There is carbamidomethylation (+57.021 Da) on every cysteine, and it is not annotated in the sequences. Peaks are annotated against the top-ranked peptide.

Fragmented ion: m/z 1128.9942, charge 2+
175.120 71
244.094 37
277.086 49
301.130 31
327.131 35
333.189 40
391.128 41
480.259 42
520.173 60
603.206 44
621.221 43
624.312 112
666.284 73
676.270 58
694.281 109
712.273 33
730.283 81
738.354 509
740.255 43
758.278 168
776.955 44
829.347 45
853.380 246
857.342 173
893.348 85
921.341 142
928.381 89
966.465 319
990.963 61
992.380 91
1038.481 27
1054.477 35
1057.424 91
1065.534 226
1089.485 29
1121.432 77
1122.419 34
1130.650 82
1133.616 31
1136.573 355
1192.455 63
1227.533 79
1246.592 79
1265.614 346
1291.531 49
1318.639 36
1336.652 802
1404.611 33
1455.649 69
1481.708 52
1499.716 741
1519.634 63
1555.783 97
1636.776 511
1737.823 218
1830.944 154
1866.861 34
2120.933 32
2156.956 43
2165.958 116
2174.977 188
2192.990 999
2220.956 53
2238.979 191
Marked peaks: 175.120 y1, 333.189 y3, 480.259 y4, 624.312 y6, 738.354 y7, 853.380 y8, 966.465 y9, 1065.534 y10, 1136.573 y11, 1265.614 y12, 1336.652 y13, 1499.716 y14, 1636.776 y15, 1737.823 y16, 1866.861 y17, 990.963 y18^2, 277.086 b2, 391.128 b3, 520.173 b4, 621.221 b5, 758.278 b6, 921.341 b7, 992.380 b8, 1121.432 b9, 1192.455 b10, 1291.531 b11, 1404.611 b12, 1519.634 b13, 1318.639 y13-H2O, 1481.708 y14-H2O, 327.131 b3-CH4SO, 603.206 b5-H2O, 694.281 b6-CH4SO, 857.342 b7-CH4SO, 928.381 b8-CH4SO, 1057.424 b9-CH4SO, 1227.533 b11-CH4SO, 1455.649 b13-CH4SO, 730.283 a6, 893.348 a7, 244.094 int. EN, 301.130 int. HY
Assignment: M(+15.99)ENETHYAEAVIDNGSFGTR
Certainty: secure, 99%
Also possible: none in contention
Modifications: oxidation on M1
Chemical formula: C94H141N27O36S
Calculated mass: 2255.9753 Da
Mass error: -0.7 ppm
Matched intensity: 72%
Bond coverage: 16 of 19
Protein match: Polyribonucleotide nucleotidyltransferase (pnp, A0ABY3YWZ8)
Residues: 1-20
Residues whose order the peaks leave open: M1-E2, G15-S16, G18-T19

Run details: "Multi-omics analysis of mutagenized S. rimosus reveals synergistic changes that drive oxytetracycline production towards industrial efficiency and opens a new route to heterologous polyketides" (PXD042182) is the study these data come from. In terms of species, the sample is from Streptomyces rimosus subsp. rimosus. Experimental condition: material: cells. The peptides result from digestion with trypsin. Mass spectrometer: Q Exactive HF. Where isotope peaks gave a fragment's charge, it was converted to its singly charged m/z.